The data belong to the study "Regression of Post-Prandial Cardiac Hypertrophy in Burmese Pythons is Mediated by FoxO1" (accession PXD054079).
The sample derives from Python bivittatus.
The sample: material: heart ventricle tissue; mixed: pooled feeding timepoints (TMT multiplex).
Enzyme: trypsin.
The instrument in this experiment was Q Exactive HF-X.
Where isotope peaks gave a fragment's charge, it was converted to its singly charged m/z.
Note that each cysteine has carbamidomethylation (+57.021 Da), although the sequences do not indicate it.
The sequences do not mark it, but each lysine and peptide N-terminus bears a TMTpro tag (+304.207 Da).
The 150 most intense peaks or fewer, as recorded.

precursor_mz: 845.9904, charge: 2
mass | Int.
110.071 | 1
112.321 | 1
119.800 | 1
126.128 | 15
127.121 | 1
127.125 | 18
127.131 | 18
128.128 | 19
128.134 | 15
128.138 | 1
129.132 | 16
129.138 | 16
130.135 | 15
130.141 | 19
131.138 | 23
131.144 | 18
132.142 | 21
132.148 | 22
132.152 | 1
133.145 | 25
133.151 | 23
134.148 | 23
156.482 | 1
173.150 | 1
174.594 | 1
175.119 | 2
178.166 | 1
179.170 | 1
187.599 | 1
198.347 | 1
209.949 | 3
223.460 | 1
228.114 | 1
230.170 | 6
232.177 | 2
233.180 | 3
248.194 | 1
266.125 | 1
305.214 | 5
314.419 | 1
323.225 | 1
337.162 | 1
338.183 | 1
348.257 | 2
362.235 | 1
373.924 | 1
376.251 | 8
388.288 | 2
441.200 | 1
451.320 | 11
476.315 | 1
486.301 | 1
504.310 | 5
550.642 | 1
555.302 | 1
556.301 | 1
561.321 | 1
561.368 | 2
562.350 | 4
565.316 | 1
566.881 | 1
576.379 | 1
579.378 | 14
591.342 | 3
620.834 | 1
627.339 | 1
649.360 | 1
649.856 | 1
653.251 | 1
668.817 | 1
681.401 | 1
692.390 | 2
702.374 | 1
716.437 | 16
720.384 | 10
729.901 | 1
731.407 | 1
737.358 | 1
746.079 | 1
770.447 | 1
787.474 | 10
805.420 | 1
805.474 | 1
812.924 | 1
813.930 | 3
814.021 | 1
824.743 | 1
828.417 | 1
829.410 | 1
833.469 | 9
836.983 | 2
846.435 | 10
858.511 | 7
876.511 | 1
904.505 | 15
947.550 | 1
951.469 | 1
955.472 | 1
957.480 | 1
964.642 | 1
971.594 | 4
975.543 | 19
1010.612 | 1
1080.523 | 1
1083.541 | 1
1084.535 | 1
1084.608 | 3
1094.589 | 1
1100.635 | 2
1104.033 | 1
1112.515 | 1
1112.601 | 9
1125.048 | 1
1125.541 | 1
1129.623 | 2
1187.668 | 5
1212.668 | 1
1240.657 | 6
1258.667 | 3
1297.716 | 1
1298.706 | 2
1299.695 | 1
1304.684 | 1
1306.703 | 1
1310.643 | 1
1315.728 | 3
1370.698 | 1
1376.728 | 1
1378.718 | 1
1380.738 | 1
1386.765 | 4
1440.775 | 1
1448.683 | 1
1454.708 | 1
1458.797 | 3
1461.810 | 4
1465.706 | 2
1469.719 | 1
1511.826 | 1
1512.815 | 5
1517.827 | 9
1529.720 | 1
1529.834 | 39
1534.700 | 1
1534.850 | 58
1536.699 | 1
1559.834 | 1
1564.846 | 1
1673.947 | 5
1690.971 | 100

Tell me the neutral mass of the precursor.
M = (m/z − 1.00728) × 2 = 1689.966 Da.

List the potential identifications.
AQSELAAHQK - almost certain

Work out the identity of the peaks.
451.320: y1+; 579.378: y2+; 716.437: y3+; 787.474: y4+; 858.511: y5+; 971.594: y6+; 486.301: y6++; 1100.635: y7+; 1187.668: y8+; 1315.728: y9+; 376.251: b1+; 504.310: b2+; 591.342: b3+; 720.384: b4+; 833.469: b5+; 904.505: b6+; 975.543: b7+; 1112.601: b8+; 1240.657: b9+; 620.834: b9++; 561.368: y2-H2O+; 562.350: y2-NH3+; 770.447: y4-NH3+; 1297.716: y9-H2O+; 1298.706: y9-NH3+; 649.360: y9-H2O++; 649.856: y9-NH3++; 702.374: b4-H2O+; 1094.589: b8-H2O+; 348.257: a1+; 476.315: a2+; 692.390: a4+; 805.474: a5+; 876.511: a6+; 947.550: a7+; 1084.608: a8+; 1212.668: a9+; 836.983: p-H2O++; 1690.971: p+; 337.162: AHQ internal; 110.071: imm H; 305.214: tag ion; 126.128: tag reporter; 127.121: tag reporter; 127.125: tag reporter; 127.131: tag reporter; 128.128: tag reporter; 128.134: tag reporter; 128.138: tag reporter; 129.132: tag reporter; 129.138: tag reporter; 130.135: tag reporter; 130.141: tag reporter; 131.138: tag reporter; 131.144: tag reporter; 132.142: tag reporter; 132.148: tag reporter; 132.152: tag reporter; 133.145: tag reporter; 133.151: tag reporter; 134.148: tag reporter

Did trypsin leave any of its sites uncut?
The peptide contains none.

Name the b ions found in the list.
b1, b2, b3, b4, b5, b6, b7, b8 and b9.

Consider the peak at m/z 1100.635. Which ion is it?
For m/z 1100.635, the assignment is y7+: the last 7 residues (ELAAHQK), charge 1+.